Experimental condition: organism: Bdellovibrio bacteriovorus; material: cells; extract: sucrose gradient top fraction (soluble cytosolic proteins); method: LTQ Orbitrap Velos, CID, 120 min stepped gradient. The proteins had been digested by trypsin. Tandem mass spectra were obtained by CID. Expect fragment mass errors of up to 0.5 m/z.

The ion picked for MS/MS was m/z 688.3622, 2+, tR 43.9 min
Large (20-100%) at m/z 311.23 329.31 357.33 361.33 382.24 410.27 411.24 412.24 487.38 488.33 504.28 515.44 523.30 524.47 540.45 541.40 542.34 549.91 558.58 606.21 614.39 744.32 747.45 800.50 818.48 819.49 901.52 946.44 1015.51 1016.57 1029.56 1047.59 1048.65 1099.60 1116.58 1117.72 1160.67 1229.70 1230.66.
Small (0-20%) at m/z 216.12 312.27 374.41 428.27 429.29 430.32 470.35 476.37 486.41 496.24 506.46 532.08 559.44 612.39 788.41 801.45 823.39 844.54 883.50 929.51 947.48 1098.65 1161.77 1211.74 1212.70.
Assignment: NTLTQADRDTIK
Confidence in the match: very high, 99%
Modifications: none
Formula: C56H98N18O22
Calculated monoisotopic mass: 1374.7103 Da
Precursor mass error: -0.3 ppm
Share of listed intensity explained: 62%
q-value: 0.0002
From protein: Peptidase M10 metallopeptidase domain-containing protein (B9G79_16935, A0A1Z3NCC7)
Location: 204-215
Protein's organism: Bdellovibrio bacteriovorus
Order not fixed by the main ion series: N1-T2
Ions assigned: 216.12 is b(2) | 311.23 is b(3)-H2O | 329.31 is b(3) | 361.33 is y(3) | 374.41 is y(6)^2 | 430.32 is b(4) | 476.37 is y(4) | 524.47 is y(9)^2 | 541.40 is b(5)-NH3 | 612.39 is b(6)-NH3 | 614.39 is y(5)-H2O | 744.32 is b(7) | 747.45 is y(6) | 800.50 is y(7)-H2O | 818.48 is y(7) | 819.49 is y(7) iso1 | 883.50 is b(8)-NH3 | 929.51 is y(8)-NH3 | 946.44 is y(8) | 947.48 is y(8) iso1 | 1015.51 is b(9) | 1016.57 is b(9) iso1 | 1047.59 is y(9) | 1048.65 is y(9) iso1 | 1098.65 is b(10)-H2O | 1099.60 is b(10)-NH3 | 1116.58 is b(10) | 1117.72 is b(10) iso1 | 1160.67 is y(10) | 1161.77 is y(10) iso1 | 1211.74 is b(11)-H2O | 1212.70 is b(11)-NH3 | 1229.70 is b(11) | 1230.66 is b(11) iso1